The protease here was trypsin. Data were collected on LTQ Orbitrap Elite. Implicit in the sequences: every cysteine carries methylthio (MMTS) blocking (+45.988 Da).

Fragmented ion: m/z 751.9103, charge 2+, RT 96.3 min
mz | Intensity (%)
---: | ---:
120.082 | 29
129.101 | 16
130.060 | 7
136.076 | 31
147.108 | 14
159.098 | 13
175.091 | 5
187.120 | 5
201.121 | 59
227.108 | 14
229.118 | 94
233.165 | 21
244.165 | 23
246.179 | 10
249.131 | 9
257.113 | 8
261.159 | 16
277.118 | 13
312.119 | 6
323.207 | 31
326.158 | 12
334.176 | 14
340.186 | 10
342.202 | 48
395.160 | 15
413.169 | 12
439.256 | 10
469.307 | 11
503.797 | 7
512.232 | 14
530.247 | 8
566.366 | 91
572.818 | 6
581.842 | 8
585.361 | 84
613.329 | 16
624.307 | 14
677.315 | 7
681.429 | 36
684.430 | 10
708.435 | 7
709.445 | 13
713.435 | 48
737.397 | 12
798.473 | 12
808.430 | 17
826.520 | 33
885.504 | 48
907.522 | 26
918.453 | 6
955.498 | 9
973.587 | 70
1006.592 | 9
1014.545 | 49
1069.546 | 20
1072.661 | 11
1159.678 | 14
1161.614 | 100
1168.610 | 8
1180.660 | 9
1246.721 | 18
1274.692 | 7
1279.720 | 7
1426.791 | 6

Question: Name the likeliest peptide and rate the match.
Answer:
1) DLIFQ(+0.98)SNVPLEVK (near certain)

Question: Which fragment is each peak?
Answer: 120.082 (immonium F); 129.101 (y1-H2O); 201.121 (a2); 229.118 (b2); 246.179 (y2); 340.186 (PLE internal); 342.202 (b3); 439.256 (VPLE internal); 585.361 (y5); 684.430 (y6); 798.473 (y7); 885.504 (y8); 918.453 (b8); 1014.545 (y9); 1161.614 (y10); 1274.692 (y11)

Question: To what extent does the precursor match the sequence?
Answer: The calculated value is m/z 751.9087, and the resulting error is +2.2 ppm.